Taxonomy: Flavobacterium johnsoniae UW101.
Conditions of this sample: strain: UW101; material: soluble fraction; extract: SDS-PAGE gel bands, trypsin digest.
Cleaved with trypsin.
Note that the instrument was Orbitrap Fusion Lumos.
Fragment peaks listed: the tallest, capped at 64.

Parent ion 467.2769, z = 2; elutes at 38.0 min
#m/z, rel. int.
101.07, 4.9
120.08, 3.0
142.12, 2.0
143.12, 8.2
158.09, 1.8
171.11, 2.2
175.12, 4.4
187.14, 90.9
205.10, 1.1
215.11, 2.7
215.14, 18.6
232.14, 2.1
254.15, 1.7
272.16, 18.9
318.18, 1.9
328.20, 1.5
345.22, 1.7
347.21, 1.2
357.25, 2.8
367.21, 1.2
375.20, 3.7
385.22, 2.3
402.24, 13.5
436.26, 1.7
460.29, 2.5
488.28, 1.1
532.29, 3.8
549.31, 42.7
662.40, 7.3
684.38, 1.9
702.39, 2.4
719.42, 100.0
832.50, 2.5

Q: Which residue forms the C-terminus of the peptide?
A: R, arginine.

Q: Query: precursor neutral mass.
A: The expression (m/z − 1.00728) × 2 evaluates to 932.539 Da.

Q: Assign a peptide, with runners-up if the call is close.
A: TLGIFGLGR [0.99]

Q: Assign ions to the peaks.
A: 175.12 is y1, 232.14 is y2, 345.22 is y3, 402.24 is y4, 549.31 is y5, 662.40 is y6, 719.42 is y7, 832.50 is y8, 215.14 is b2, 272.16 is b3, 158.09 is y1-NH3, 215.11 is y2-NH3, 328.20 is y3-NH3, 385.22 is y4-NH3, 532.29 is y5-NH3, 702.39 is y7-NH3, 254.15 is b3-H2O, 187.14 is a2, 143.12 is int LG-CO, 171.11 is int LG, 205.10 is int FG, 318.18 is int GIF, 375.20 is int GIFG, 120.08 is immonium F